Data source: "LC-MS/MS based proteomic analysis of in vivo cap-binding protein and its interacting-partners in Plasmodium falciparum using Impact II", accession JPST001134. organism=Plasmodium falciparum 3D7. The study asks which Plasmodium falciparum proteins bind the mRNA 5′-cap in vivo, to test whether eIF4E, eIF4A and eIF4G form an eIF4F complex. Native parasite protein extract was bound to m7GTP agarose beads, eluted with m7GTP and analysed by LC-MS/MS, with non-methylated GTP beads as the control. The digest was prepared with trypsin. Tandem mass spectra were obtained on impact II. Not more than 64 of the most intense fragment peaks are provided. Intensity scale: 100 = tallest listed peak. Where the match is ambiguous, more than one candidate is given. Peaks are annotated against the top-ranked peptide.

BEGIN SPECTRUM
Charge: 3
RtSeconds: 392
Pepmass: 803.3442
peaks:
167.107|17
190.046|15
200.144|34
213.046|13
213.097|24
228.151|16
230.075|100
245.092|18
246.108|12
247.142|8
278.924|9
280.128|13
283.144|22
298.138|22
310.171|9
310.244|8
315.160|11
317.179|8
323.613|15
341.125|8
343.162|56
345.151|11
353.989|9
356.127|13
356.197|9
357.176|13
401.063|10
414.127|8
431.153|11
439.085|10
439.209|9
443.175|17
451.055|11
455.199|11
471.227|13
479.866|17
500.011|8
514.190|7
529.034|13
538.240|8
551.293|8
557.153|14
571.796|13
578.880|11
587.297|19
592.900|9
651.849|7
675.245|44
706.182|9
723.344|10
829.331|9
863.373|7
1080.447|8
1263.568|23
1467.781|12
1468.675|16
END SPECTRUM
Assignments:
310.171	y2 +YK
723.344	y5 +HFE
1263.568	y12
230.075	b2 +DN
343.162	b3 +I
471.227	b4 +Q
315.160	a3
431.153	int(WED)
675.245	int(PM(ox)WED)
Likeliest peptide: DNIQPM(ox)WEDPANSGGGHFEYK
Match probability: 85%
PTMs: oxidation on M6
Elemental formula: C105H146N28O36S
Calculated monoisotopic mass: 2407.0175 Da
Precursor error: -2.8 ppm
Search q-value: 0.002
Precursor neutral mass: 2407.011 Da
Residues whose order the peaks leave open: D1-N2, P5-D9, P10-G16, H17-E19, Y20-K21